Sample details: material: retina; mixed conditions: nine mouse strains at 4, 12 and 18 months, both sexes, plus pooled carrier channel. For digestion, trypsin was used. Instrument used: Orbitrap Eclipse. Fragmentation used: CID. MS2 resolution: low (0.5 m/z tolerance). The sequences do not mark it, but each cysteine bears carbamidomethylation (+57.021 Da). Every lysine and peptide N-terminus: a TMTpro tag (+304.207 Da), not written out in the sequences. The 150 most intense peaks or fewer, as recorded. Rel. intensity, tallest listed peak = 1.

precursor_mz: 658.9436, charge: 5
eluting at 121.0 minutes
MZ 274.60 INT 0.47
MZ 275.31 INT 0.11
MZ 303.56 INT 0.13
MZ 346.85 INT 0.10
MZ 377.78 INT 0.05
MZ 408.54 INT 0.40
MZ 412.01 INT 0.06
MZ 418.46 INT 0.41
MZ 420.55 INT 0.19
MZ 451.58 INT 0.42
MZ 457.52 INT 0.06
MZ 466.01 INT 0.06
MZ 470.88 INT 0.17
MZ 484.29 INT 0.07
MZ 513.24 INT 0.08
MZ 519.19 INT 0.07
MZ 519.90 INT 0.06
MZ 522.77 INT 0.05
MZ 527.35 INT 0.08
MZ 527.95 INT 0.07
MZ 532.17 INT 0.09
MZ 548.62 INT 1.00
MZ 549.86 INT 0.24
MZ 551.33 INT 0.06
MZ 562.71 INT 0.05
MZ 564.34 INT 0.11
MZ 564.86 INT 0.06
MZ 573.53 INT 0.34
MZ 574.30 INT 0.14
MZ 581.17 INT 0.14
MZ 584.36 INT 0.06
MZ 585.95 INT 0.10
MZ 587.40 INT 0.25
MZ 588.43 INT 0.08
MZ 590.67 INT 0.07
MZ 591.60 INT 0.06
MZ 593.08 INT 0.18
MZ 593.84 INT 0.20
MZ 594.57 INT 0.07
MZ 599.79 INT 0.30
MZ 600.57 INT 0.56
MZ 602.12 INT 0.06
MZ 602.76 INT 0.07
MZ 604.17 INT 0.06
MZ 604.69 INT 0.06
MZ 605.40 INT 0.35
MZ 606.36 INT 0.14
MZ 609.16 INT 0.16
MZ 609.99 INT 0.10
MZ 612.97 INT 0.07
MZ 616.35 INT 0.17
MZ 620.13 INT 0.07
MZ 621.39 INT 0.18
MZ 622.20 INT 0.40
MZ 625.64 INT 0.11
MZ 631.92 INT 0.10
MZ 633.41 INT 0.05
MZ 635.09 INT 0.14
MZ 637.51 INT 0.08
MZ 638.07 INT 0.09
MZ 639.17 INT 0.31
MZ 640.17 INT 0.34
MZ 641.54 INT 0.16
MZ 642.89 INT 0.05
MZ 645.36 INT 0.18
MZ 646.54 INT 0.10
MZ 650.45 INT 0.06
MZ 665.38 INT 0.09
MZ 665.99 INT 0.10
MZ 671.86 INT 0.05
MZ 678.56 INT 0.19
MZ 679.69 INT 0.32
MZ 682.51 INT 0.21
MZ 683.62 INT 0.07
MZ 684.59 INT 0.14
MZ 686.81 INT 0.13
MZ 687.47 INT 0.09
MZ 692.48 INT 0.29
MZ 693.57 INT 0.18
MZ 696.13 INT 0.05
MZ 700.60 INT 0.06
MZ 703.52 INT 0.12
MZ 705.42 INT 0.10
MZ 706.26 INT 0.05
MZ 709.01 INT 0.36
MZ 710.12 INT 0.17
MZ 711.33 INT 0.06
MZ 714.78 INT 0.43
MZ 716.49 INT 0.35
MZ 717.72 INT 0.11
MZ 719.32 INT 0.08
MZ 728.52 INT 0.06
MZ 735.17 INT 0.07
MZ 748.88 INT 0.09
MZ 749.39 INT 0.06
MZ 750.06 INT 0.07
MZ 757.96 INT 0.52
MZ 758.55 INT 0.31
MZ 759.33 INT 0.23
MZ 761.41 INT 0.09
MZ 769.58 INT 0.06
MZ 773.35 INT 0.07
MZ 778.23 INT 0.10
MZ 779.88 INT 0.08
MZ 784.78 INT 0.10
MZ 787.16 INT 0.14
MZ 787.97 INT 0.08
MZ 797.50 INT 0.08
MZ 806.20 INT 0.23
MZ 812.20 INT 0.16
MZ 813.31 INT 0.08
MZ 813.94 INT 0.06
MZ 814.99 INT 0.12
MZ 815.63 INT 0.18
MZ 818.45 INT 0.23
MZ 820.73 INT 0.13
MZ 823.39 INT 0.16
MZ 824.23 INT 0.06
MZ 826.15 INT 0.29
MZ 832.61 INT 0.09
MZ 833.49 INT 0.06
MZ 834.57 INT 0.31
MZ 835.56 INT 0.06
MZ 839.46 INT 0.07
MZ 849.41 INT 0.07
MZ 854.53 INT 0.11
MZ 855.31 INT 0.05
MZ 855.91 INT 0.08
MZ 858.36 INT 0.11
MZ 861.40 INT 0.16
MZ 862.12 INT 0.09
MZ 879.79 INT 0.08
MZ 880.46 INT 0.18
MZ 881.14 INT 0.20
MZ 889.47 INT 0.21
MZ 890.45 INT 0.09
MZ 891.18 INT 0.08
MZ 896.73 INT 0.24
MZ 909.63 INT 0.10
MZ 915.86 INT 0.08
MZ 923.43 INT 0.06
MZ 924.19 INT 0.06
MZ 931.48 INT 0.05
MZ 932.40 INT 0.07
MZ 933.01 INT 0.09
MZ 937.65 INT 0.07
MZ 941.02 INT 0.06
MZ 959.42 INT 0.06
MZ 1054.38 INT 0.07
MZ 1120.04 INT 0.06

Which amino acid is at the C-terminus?
K = lysine.

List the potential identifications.
LPSNVDQSALSCSLSADGMLTFSGPK
Probability correct: 99%

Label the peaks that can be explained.
  451.58 y1 +K
  548.62 y2 +P
  605.40 y3 +G
  692.48 y4 +S
  839.46 y5 +F
  757.96 y12++
  858.36 y14++ +SL
  418.46 b1 +L
  716.49 b4 +PSN
  815.63 b5 +V
  832.61 b13++
  606.36 y3 isotope

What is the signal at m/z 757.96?
Assignment for m/z 757.96: y12++, i.e. the last 12 residues (SADGMLTFSGPK), charge 2+.

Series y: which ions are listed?
y1, y2, y3, y4, y5, y12 and y14.